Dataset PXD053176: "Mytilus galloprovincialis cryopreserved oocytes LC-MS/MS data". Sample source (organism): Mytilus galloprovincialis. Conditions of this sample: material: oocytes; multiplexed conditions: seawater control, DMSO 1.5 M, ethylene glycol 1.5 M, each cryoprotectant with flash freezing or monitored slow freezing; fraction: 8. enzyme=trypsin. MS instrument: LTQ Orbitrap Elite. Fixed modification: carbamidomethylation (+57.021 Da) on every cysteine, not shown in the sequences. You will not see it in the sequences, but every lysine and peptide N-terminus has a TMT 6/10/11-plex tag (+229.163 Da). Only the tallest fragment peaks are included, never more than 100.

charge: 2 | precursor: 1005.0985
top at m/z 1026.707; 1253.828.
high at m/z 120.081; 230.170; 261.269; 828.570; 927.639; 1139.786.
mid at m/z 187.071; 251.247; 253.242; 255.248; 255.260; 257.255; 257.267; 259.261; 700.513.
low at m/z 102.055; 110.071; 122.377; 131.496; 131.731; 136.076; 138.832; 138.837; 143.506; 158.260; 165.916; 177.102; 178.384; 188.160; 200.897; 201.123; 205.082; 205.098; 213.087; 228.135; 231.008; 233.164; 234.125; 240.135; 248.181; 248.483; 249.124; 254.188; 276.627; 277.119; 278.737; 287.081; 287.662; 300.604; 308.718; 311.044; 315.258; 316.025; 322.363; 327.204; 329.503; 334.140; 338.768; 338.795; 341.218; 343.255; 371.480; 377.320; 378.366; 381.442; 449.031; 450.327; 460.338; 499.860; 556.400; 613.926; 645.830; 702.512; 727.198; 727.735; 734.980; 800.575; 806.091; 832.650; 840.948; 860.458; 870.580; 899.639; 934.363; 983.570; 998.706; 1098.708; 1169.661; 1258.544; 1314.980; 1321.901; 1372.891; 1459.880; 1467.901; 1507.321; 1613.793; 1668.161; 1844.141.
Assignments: 205.082 = y2+ +EG, 343.255 = b1+ +L, 700.513 = b2+ +K, 828.570 = b3+ +Q, 927.639 = b4+ +V, 1026.707 = b5+ +V, 1139.786 = b6+ +L, 1253.828 = b7+ +N, 187.071 = y2-H2O+, 334.140 = y3-H2O+, 315.258 = a1+, 800.575 = a3+, 899.639 = a4+, 998.706 = a5+, 177.102 = internal-GF-CO, 201.123 = internal-LS, 205.098 = internal-GF, 228.135 = internal-QV, 249.124 = internal-FE-CO, 277.119 = internal-FE, 327.204 = internal-QVV, 102.055 = imm. E, 120.081 = imm. F, 230.170 = intact tag
Shortlist:
* LKQVVLNFLSGFEG (prob. 98%)
Modifications: only the fixed ones
Theoretical neutral mass: 2008.1763 Da
Error: +3.1 ppm
Matched intensity: 55%
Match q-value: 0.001
Protein's organism: Mytilus galloprovincialis
Precursor neutral mass: 2008.182 Da